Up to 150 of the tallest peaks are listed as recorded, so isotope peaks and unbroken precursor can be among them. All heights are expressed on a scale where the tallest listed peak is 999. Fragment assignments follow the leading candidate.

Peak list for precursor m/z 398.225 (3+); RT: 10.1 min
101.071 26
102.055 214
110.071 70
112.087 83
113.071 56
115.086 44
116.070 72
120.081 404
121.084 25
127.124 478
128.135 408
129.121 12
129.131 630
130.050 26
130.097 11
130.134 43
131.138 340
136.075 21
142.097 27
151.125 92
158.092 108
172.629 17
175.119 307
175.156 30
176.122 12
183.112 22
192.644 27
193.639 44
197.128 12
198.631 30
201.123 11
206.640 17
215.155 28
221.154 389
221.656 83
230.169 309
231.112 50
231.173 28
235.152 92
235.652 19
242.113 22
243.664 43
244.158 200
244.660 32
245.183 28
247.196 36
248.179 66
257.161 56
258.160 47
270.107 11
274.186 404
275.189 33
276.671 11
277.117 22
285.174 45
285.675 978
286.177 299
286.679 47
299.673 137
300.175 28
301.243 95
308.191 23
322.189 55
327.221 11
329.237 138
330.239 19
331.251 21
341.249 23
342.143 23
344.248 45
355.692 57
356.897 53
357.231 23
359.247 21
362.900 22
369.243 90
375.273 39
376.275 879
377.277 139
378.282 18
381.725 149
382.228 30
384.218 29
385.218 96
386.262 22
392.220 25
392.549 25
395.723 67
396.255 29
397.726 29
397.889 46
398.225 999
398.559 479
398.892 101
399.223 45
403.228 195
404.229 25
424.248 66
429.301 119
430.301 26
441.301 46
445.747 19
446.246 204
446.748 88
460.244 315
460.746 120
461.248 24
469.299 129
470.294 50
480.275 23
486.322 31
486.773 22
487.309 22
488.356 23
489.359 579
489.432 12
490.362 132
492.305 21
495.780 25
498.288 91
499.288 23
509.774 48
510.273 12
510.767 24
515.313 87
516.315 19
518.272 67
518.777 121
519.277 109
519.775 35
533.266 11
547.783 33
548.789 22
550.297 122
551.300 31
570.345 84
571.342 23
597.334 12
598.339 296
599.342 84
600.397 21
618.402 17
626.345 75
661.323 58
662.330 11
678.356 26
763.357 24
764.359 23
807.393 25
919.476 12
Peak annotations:
mz,ion
175.119,y1
274.186,y2
403.228,y3
550.297,y4
678.356,y6
515.313,b2
258.160,b2++
322.189,b4++
395.723,b5++
919.476,b6
460.244,b6++
509.774,b7++
158.092,y1-NH3
257.161,y2-NH3
385.218,y3-H2O
533.266,y4-NH3
661.323,y6-NH3
498.288,b2-NH3
626.345,b4-NH3
392.220,precursor-H2O+++
392.549,precursor-NH3+++
398.225,precursor+++
102.055,imm E
112.087,imm R-NH3
120.081,imm F
230.169,tag ion
127.124,tag reporter
128.135,tag reporter
129.131,tag reporter
130.134,tag reporter
131.138,tag reporter
121.084,imm F iso1
176.122,y1 iso1
231.173,tag ion iso1
275.189,y2 iso1
398.559,precursor+++ iso1
398.892,precursor+++ iso2
399.223,precursor+++ iso3
404.229,y3 iso1
460.746,b6++ iso1
461.248,b6++ iso2
499.288,b2-NH3 iso1
510.273,b7++ iso1
516.315,b2 iso1
551.300,y4 iso1
662.330,y6-NH3 iso1
Peptide call: (tmt)-ERAGFEVR
Match confidence: 0.95
Mods: a TMT 6/10/11-plex tag on the N-terminus
Elemental formula: C49[13C]4H86N15[15N]O15
Calculated monoisotopic mass: 1191.6563 Da
Backbone bonds with an ion: 5 of 7
Protein: DNA-directed RNA polymerase subunit beta (rpoB, A0A5P6N7W0)
Protein positions: 564-571
Species: Qipengyuania flava
Residues whose order the peaks leave open: E1-R2, A3-G4

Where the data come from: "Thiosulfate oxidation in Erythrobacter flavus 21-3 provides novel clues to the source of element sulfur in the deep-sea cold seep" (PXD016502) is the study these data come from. Sample origin: Qipengyuania flava. The study asks how the cold-seep bacterium Erythrobacter flavus 21-3, which lacks the Sox complex, oxidises thiosulfate and makes zero-valent sulfur. TMT proteomics compared cells grown in 2216E medium with or without 40 mM thiosulfate, harvested at 18 h and 36 h, in three biological replicates. Candidate genes were then tested with knockout mutants. Experimental condition: strain: 21-3; genome: CP032228; material: cells; genotype: wild type; medium: 2216E marine broth in artificial seawater. The enzyme used for digestion was trypsin. The instrument was Q Exactive Plus, and the fragmentation method was HCD.